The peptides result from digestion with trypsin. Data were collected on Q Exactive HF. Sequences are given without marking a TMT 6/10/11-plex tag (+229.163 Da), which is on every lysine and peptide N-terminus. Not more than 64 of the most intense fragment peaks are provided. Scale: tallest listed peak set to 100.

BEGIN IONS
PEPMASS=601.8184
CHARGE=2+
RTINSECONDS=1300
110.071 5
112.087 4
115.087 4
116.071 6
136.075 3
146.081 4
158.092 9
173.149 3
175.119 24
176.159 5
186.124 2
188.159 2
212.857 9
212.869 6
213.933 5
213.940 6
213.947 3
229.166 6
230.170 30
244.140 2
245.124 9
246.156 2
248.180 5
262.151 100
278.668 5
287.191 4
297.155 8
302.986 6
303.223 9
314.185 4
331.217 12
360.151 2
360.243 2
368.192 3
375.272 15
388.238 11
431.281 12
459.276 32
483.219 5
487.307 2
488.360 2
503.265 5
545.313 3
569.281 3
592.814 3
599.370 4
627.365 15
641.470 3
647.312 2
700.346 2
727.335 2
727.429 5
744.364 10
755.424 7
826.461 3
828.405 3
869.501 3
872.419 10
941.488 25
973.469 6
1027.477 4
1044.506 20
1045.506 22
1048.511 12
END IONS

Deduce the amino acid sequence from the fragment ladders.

The precursor's neutral mass is 1201.622 Da, given m/z 601.8184 and charge 2+.

y ions, from the C-terminus, starting at water plus a proton (19.018):
y1 175.119: +156.101 = R
y2 262.151: +87.032 = S
y(n) 647.312: +385.161 = a gap (residues unknown)
y(n) 744.364: +97.052 = P
y(n) 872.419: +128.055 = a mass that would fit Q, or A + G
Step from the last y ion to MH+: 330.21 = T with the terminal +229.16

With a proton (1.007) as the starting point, the b ladder from the N-terminus reads:
b1 331.217: +330.210 = T with the terminal +229.16
b2 388.238: +57.021 = G
b3 459.276: +71.038 = A
b5 627.365: +168.089 = a mass that would fit A + P
b6 755.424: +128.059 = Q
b7 826.461: +71.037 = A
b8 941.488: +115.027 = D
From the last b ion up to MH+ less water: 243.13 = a mass that would fit R + S

b 627.365 plus y 647.312 differs from the neutral mass plus two protons by 71.04 = A

The peptide in the match is TGAPAQADSR, at 1201.625 Da by calculation.

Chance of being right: 99%
Marked peaks:
  112.087 imm(R-NH3)
  158.092 y1-NH3
  175.119 y1
  230.170 tag ion
  244.140 y2-H2O
  245.124 y2-NH3
  262.151 y2
  297.155 int(PAQ)
  303.223 a1
  331.217 b1
  360.151 y3-NH3
  360.243 a2
  368.192 int(APAQ)
  388.238 b2
  431.281 a3
  459.276 b3
  483.219 int(PAQAD)
  592.814 p-H2O^2+
  599.370 a5
  627.365 b5
  647.312 y6
  727.335 y7-NH3
  727.429 a6
  744.364 y7
  755.424 b6
  826.461 b7
  872.419 y9
  941.488 b8